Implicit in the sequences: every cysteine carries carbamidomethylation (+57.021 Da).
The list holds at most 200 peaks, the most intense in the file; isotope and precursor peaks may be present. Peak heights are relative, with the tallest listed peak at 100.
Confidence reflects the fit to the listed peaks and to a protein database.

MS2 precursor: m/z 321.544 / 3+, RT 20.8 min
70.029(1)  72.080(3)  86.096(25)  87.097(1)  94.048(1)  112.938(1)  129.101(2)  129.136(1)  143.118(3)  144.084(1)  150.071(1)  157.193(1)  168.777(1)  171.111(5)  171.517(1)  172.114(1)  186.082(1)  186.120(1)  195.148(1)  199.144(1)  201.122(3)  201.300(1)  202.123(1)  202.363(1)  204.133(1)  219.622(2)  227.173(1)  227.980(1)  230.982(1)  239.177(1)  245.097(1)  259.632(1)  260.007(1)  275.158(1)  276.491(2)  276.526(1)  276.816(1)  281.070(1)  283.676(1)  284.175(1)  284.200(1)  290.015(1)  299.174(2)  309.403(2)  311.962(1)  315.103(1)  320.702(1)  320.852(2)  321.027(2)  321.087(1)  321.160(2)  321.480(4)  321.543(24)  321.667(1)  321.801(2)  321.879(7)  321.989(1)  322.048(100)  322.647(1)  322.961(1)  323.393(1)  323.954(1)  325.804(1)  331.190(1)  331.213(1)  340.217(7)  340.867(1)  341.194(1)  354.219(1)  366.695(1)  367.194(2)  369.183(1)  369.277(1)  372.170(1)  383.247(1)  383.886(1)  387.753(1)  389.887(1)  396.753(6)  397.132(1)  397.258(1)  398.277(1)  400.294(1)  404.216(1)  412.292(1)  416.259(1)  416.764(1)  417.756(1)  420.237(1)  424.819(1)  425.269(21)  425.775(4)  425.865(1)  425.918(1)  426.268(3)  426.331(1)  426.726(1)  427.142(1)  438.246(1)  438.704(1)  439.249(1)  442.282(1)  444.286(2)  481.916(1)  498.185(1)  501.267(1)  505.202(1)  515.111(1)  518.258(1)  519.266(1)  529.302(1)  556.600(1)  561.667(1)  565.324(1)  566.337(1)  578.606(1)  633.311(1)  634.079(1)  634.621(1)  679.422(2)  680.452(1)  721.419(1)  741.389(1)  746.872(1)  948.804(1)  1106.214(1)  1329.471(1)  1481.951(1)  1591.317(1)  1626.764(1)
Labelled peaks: 86.096 is immonium L/I | 321.543 is precursor^3+ | 425.269 is y8^2+ | 321.879 is precursor^3+ iso1 | 340.217 is y6^2+ | 396.753 is y7^2+ | 171.111 is b2 | 425.775 is y8^2+ iso1 | 143.118 is a2 | 129.101 is y1-18 | 679.422 is y6 | 397.258 is y7^2+ iso1 | 438.246 is y4 | 172.114 is b2 iso1 | 204.133 is y2 | 275.158 is y5-17^2+ | 416.764 is y8-17^2+ | 283.676 is y5^2+ | 284.200 is b3 | 566.337 is y5 | 420.237 is y4-18 | 341.194 is y3 | 412.292 is GLLK internal | 439.249 is y4 iso1
Peptide call: IGLLKPHGK - very strong
Theoretical neutral mass: 961.6073 Da
Cleavages seen: 7 of 8
Source protein: mannitol dehydrogenase (L484_002334, W9R066)
Location: 265-273
Peptide ends: one end was not made by the enzyme
Order not shown by the fragments: G8-K9

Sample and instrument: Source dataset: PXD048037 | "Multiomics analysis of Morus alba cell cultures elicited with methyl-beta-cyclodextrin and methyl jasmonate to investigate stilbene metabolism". Source organism: Morus alba. Digestion of the proteins employed trypsin. Spectra were recorded on 6550 iFunnel Q-TOF LC/MS using CID fragmentation.